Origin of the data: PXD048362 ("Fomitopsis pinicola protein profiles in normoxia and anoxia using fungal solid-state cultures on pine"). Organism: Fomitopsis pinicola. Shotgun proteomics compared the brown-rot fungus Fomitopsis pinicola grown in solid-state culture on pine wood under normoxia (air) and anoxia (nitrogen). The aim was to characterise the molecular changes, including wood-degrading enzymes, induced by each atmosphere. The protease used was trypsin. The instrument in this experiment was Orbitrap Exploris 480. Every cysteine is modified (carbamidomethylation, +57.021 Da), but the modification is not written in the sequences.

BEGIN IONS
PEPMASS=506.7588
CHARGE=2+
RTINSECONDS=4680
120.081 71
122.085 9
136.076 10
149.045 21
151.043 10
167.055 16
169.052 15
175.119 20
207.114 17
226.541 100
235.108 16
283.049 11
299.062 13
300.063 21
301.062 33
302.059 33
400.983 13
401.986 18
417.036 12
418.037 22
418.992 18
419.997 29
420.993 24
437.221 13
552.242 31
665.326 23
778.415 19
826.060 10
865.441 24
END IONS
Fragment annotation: 120.081 -> immonium F, 552.242 -> y4, 865.441 -> y7, 665.326 -> y5, 175.119 -> y1, 778.415 -> y6, 207.114 -> a2, 235.108 -> b2
First choice: FSLIDFDR
How sure: very strong
PTMs: none
Chemical formula: C47H69N11O14
Monoisotopic mass: 1011.5025 Da
Precursor mass error: +0.5 ppm
Explained intensity: 33%
Bonds covered: 5 of 7
Neutral mass: 1011.503 Da
Residues the ladder does not order: D5-D7